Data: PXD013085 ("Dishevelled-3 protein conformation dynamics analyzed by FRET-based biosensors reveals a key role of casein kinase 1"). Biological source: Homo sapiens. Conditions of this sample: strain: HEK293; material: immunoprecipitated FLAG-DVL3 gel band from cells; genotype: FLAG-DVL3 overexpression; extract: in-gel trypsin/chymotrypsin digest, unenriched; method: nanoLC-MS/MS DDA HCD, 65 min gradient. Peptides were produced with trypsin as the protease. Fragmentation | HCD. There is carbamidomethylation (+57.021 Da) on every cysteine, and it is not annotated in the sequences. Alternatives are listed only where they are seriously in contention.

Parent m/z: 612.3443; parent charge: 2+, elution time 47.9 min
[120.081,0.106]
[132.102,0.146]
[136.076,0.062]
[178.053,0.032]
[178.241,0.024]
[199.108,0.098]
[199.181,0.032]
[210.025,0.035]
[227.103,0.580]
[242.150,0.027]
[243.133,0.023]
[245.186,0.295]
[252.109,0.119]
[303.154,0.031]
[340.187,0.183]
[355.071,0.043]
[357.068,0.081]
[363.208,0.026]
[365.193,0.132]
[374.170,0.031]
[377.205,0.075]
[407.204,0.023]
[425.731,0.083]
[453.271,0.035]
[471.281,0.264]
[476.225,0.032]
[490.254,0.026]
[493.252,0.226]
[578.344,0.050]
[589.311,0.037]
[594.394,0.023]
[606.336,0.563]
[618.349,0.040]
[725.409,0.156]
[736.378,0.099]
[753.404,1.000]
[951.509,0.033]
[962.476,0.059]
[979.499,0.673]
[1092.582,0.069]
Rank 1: NHLQLFPELL
Estimated probability: 99%
Theoretical neutral mass: 1222.6710 Da
Mass error: +2.5 ppm
Species: Homo sapiens
Measured neutral mass: 1222.674 Da
Stretches of unproven order: N1-H2
Peak labels: 132.102 y1 | 245.186 y2 | 471.281 y4 | 618.349 y5 | 252.109 b2 | 365.193 b3 | 493.252 b4 | 606.336 b5 | 753.404 b6 | 377.205 b6^2 | 425.731 b7^2 | 979.499 b8 | 490.254 b8^2 | 1092.582 b9 | 453.271 y4-H2O | 476.225 b4-NH3 | 589.311 b5-NH3 | 736.378 b6-NH3 | 962.476 b8-NH3 | 578.344 a5 | 725.409 a6 | 951.509 a8 | 199.108 int(PE-CO) | 227.103 int(PE) | 242.150 int(LQ) | 243.133 int(EL) | 340.187 int(PEL) | 374.170 int(FPE) | 120.081 imm. F